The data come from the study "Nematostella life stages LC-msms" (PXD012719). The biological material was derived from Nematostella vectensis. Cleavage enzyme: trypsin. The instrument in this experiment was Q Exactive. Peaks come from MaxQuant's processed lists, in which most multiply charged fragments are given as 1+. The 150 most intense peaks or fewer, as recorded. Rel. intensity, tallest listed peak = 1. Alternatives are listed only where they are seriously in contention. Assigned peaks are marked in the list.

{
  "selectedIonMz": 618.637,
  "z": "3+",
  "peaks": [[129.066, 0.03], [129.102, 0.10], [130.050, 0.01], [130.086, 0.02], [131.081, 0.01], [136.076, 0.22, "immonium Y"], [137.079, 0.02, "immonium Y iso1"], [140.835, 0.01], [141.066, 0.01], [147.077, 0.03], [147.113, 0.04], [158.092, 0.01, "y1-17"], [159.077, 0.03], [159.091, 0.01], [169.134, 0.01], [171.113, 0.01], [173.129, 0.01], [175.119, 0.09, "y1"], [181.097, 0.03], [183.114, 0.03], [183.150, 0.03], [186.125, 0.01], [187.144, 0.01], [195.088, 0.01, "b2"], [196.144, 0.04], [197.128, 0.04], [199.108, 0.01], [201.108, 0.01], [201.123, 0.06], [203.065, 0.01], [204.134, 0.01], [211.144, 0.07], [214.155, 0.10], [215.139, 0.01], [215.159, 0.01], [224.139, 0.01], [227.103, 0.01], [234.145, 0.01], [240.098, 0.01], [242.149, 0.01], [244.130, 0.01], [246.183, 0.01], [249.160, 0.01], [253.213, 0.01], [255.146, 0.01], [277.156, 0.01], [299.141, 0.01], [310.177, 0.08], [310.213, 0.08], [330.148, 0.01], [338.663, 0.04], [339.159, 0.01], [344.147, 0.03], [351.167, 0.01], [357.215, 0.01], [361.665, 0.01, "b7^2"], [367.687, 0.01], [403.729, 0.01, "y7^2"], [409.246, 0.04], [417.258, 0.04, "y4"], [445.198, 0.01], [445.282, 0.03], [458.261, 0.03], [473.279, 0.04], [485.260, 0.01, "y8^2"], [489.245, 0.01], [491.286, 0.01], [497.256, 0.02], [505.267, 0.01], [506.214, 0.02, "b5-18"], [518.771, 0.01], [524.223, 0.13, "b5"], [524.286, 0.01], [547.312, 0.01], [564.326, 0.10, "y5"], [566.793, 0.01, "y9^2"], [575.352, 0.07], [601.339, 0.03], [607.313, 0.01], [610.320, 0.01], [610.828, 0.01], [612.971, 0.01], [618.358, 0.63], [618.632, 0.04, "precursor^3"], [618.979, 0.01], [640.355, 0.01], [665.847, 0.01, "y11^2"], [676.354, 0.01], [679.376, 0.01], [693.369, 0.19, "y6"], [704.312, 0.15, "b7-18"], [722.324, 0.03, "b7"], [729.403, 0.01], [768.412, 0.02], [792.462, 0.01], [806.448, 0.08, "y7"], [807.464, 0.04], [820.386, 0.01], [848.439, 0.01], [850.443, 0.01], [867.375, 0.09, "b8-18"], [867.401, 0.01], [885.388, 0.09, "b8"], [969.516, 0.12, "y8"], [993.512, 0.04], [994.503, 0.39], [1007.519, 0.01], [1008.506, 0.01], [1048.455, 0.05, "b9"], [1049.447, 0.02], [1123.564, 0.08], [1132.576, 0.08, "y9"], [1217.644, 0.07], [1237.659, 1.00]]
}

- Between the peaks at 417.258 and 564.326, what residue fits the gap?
  The step is 147.068; phenylalanine (F) has residue mass 147.068 and matches it.

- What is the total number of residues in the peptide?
  16 residues long.

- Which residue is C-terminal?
  Residue: arginine (R).

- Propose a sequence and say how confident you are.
  HGQSNPTYYIEFGGKR
Conf.: secure

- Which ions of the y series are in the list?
  y1, y4, y5, y6, y7, y8, y9 and y11.

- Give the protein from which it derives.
  Acyl-CoA dehydrogenase family member 10 (NEMVEDRAFT_v1g102677, A7S305), residues 263 to 278.